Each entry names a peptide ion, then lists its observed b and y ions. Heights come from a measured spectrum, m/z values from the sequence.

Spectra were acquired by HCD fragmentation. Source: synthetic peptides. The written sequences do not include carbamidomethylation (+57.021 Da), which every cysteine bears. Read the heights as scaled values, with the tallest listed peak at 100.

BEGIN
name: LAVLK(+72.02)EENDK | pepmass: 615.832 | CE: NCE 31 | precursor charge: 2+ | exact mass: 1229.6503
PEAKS
	147.113; 84 y(1)
	185.128; 100 b(2)
	262.140; 4 y(2)
	284.197; 31 b(3)
	376.183; 10 y(3)
	397.281; 3 b(4)
	417.696; 5 y(6)²⁺
	474.238; 22 y(7)²⁺
	505.225; 14 y(4)
	523.772; 5 y(8)²⁺
	634.268; 35 y(5)
	726.440; 1 b(6)
	834.384; 76 y(6)
	947.468; 64 y(7)
	1046.536; 40 y(8)
	1117.573; 16 y(9)
END

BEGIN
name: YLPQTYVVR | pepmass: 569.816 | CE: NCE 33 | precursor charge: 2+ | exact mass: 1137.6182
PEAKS
	175.119; 10 y(1)
	268.663; 1 y(4)²⁺
	274.187; 3 y(2)
	277.155; 8 b(2)
	373.256; 3 y(3)
	374.207; 6 b(3)
	383.216; 1 y(6)²⁺
	431.743; 66 y(7)²⁺
	488.285; 2 y(8)²⁺
	536.319; 12 y(4)
	637.367; 59 y(5)
	765.425; 33 y(6)
	862.478; 100 y(7)
END

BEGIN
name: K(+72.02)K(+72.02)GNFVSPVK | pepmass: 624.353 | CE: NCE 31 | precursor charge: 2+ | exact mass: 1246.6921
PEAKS
	147.113; 50 y(1)
	246.181; 9 y(2)
	343.234; 59 y(3)
	401.239; 22 b(2)
	409.724; 5 b(6)²⁺
	424.237; 1 y(8)²⁺
	430.266; 41 y(4)
	453.240; 4 b(7)²⁺
	458.261; 8 b(3)
	501.766; 2 b(8)²⁺
	524.295; 1 y(9)²⁺
	529.334; 9 y(5)
	572.304; 8 b(4)
	719.372; 14 b(5)
	790.446; 8 y(7)
	818.441; 9 b(6)
	847.467; 100 y(8)
	905.473; 7 b(7)
	1002.525; 4 b(8)
	1047.583; 26 y(9)
	1101.594; 1 b(9)
END

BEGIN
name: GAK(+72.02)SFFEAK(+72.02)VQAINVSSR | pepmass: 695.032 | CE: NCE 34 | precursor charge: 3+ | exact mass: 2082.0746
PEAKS
	129.066; 6 b(2)
	175.119; 21 y(1)
	262.151; 5 y(2)
	329.182; 35 b(3)
	349.183; 16 y(3)
	416.214; 7 b(4)
	420.200; 5 b(7)²⁺
	448.251; 11 y(4)
	562.294; 39 y(5)
	675.378; 43 y(6)
	710.351; 7 b(6)
	746.416; 63 y(7)
	839.393; 4 b(7)
	874.474; 100 y(8)
	910.430; 15 b(8)
	973.543; 51 y(9)
	1110.547; 6 b(9)
	1173.659; 8 y(10)
	1244.696; 6 y(11)
	1373.738; 4 y(12)
END

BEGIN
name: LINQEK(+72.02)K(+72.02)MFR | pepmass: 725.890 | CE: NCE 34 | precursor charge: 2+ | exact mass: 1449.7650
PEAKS
	175.119; 85 y(1)
	227.175; 24 b(2)
	322.187; 25 y(2)
	341.218; 14 b(3)
	453.228; 35 y(3)
	469.277; 30 b(4)
	612.806; 10 y(8)²⁺
	653.344; 34 y(4)
	853.460; 56 y(5)
	982.503; 53 y(6)
	1110.561; 35 y(7)
	1224.604; 100 y(8)
END

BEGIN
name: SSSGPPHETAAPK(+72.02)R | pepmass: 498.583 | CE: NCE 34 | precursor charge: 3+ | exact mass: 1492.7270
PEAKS
	175.071; 59 b(2)
	175.119; 91 y(1)
	236.648; 15 y(3)²⁺
	272.166; 9 y(4)²⁺
	472.288; 71 y(3)
	491.259; 25 y(8)²⁺
	539.786; 19 y(9)²⁺
	543.325; 24 y(4)
	588.312; 100 y(10)²⁺
	614.362; 21 y(5)
	616.823; 34 y(11)²⁺
	660.339; 61 y(12)²⁺
	703.855; 17 y(13)²⁺
	715.410; 67 y(6)
	844.452; 39 y(7)
	981.511; 39 y(8)
	1078.564; 68 y(9)
END

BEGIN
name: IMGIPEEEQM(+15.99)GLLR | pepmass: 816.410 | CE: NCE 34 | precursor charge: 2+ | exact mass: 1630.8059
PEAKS
	175.119; 16 y(1)
	245.132; 44 b(2)
	288.203; 4 y(2)
	302.153; 100 b(3)
	415.237; 3 b(4)
	458.309; 6 y(4)
	605.344; 2 y(5)
	609.295; 28 y(10)²⁺
	733.403; 6 y(6)
	862.445; 7 y(7)
	991.488; 12 y(8)
	1120.530; 9 y(9)
	1217.583; 85 y(10)
	1387.689; 7 y(12)
END

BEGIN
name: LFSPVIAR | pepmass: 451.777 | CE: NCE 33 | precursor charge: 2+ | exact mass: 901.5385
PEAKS
	175.119; 16 y(1)
	246.156; 7 y(2)
	261.160; 24 b(2)
	278.184; 25 y(5)²⁺
	321.700; 2 y(6)²⁺
	348.192; 3 b(3)
	359.240; 21 y(3)
	458.309; 23 y(4)
	555.361; 57 y(5)
	642.393; 100 y(6)
	789.462; 22 y(7)
END

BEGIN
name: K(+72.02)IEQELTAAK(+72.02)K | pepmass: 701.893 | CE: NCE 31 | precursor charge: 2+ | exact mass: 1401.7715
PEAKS
	147.113; 34 y(1)
	314.207; 47 b(2)
	347.229; 36 y(2)
	352.221; 1 y(6)²⁺
	418.266; 32 y(3)
	443.250; 23 b(3)
	480.772; 1 y(8)²⁺
	489.303; 34 y(4)
	493.264; 1 b(8)²⁺
	590.351; 31 y(5)
	601.835; 2 y(10)²⁺
	700.351; 13 b(5)
	703.435; 24 y(6)
	832.477; 24 y(7)
	914.483; 1 b(7)
	960.536; 22 y(8)
	985.520; 1 b(8)
	1056.557; 3 b(9)
	1089.579; 100 y(9)
	1202.663; 24 y(10)
END

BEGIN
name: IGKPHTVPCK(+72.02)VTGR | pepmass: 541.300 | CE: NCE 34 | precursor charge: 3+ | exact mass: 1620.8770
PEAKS
	171.113; 14 b(2)
	175.119; 72 y(1)
	216.632; 2 y(4)²⁺
	232.140; 20 y(2)
	267.163; 3 b(5)²⁺
	299.208; 4 b(3)
	316.690; 2 y(5)²⁺
	317.687; 37 b(6)²⁺
	333.188; 68 y(3)
	367.221; 8 b(7)²⁺
	396.261; 3 b(4)
	396.705; 3 y(6)²⁺
	432.257; 100 y(4)
	533.319; 11 b(5)
	613.819; 3 y(10)²⁺
	632.373; 93 y(5)
	634.367; 26 b(6)
	733.436; 55 b(7)
	754.904; 5 y(13)²⁺
END

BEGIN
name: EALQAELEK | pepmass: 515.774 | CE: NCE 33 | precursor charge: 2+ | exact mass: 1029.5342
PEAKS
	147.113; 33 y(1)
	201.087; 54 b(2)
	276.155; 23 y(2)
	314.171; 11 b(3)
	359.193; 3 y(6)²⁺
	389.239; 28 y(3)
	415.735; 4 y(7)²⁺
	442.230; 8 b(4)
	513.267; 3 b(5)
	518.282; 20 y(4)
	589.319; 100 y(5)
	717.378; 50 y(6)
	830.462; 31 y(7)
	901.499; 5 y(8)
END

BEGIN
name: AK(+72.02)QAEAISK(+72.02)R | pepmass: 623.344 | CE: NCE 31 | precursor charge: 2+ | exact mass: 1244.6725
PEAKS
	175.119; 96 y(1)
	272.160; 98 b(2)
	336.172; 2 b(6)²⁺
	400.219; 35 b(3)
	436.230; 3 b(8)²⁺
	462.267; 37 y(3)
	471.256; 11 b(4)
	575.351; 19 y(4)
	587.825; 2 y(9)²⁺
	600.299; 8 b(5)
	646.388; 40 y(5)
	671.336; 1 b(6)
	775.431; 40 y(6)
	846.468; 97 y(7)
	974.527; 100 y(8)
END

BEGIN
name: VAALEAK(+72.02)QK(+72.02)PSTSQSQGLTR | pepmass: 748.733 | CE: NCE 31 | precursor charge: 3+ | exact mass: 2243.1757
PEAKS
	171.113; 45 b(2)
	175.119; 84 y(1)
	242.150; 77 b(3)
	276.167; 28 y(2)
	331.185; 4 y(6)²⁺
	355.234; 26 b(4)
	378.219; 5 b(7)²⁺
	446.272; 24 y(4)
	489.254; 1 y(9)²⁺
	542.306; 15 b(9)²⁺
	555.314; 21 b(6)
	574.331; 8 y(5)
	581.297; 66 y(11)²⁺
	634.348; 8 b(11)²⁺
	661.363; 58 y(6)
	681.355; 26 y(12)²⁺
	745.384; 10 y(13)²⁺
	755.430; 19 b(7)
	789.421; 10 y(7)
	845.442; 22 y(14)²⁺
	876.453; 33 y(8)
	977.501; 17 y(9)
	1035.539; 6 b(19)²⁺
	1064.533; 13 y(10)
	1083.604; 37 b(9)
	1161.586; 100 y(11)
	1361.702; 2 y(12)
END

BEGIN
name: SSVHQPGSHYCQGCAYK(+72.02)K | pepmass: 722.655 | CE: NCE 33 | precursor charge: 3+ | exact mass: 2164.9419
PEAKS
	147.113; 66 y(1)
	347.229; 100 y(2)
	411.199; 69 b(4)
	459.215; 18 b(9)²⁺
	510.292; 32 y(3)
	539.257; 78 b(5)
	693.331; 28 b(7)
END